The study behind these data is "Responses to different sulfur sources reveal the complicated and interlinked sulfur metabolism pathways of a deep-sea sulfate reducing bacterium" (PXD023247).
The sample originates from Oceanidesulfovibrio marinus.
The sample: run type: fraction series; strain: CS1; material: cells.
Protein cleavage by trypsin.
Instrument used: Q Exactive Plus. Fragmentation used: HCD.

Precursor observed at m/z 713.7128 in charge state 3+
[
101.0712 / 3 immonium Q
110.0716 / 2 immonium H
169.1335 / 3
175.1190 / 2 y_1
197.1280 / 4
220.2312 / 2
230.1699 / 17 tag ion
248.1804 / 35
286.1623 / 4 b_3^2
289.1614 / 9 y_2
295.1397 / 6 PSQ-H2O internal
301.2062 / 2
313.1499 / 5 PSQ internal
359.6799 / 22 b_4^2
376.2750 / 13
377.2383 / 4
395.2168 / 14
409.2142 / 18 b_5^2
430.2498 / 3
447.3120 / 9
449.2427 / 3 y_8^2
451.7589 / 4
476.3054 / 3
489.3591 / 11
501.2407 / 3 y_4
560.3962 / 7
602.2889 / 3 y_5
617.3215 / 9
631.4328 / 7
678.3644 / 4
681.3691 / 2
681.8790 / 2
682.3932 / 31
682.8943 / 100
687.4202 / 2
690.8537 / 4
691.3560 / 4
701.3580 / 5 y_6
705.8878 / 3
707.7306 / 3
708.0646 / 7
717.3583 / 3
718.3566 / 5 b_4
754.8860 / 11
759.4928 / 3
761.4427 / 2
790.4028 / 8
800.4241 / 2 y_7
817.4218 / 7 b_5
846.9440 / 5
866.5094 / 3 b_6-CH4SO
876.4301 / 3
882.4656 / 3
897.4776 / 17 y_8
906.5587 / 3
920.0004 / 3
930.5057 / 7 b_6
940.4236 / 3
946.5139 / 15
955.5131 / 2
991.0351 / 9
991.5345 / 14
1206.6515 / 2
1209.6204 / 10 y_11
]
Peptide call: [+229.1629]-HFGM[+15.9949]VIPSQPVVTPDNR
P(correct): 0.98
Competing matches: none
Chemical formula: C92[13C]4H152N25[15N]O27S; Precursor mass error: +0.9 ppm; Intensity explained: 29%; Cleavages seen: 11 of 16; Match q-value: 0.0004; Source protein: DUF4198 domain-containing protein (DQK91_11590, A0A6P1ZI31); Protein positions: 23-39; Species: Oceanidesulfovibrio marinus; Specificity: one end was not made by the enzyme; Residues the ladder does not order: H1-G3, P7-Q9, P14-D15